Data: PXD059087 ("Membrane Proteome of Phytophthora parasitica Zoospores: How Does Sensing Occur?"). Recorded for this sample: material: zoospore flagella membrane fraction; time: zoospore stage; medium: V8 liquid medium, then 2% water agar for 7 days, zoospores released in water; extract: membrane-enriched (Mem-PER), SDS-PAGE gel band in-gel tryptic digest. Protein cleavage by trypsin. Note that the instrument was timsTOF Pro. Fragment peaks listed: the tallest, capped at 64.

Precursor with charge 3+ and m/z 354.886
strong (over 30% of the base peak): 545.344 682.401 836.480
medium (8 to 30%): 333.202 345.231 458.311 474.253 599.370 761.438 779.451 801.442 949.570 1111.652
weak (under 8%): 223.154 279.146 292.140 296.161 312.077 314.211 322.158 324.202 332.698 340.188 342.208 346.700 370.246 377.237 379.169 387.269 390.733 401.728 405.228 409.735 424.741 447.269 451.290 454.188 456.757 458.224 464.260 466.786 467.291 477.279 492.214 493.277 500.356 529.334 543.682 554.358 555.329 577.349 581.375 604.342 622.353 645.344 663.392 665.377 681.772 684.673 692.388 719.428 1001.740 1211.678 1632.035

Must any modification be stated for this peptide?
No, none.

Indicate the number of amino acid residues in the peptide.
10 residues in total.

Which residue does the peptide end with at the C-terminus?
R, arginine.

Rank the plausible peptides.
LIGPHSIIGR
Estimated probability: 99%
Alternatives: none

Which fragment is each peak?
- internal GPH, 292.140
- internal SII, 314.211
- y6-H2O++, 332.698
- y3, 345.231
- internal IGPH, 405.228
- y8-H2O++, 409.735
- y4, 458.311
- y5, 545.344
- y6-NH3, 665.377
- y6, 682.401
- y7-H2O, 761.438
- y7, 779.451
- y8, 836.480
- y9, 949.570

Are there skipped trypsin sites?
Missed cleavages: none.

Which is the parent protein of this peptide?
superoxide dismutase (L914_01718, W2JQN7), residues 108 to 117.

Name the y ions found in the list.
y3, y4, y5, y6, y7, y8 and y9.

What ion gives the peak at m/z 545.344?
mz=545.344; ion=y5; description=the last 5 residues (SIIGR), charge 1+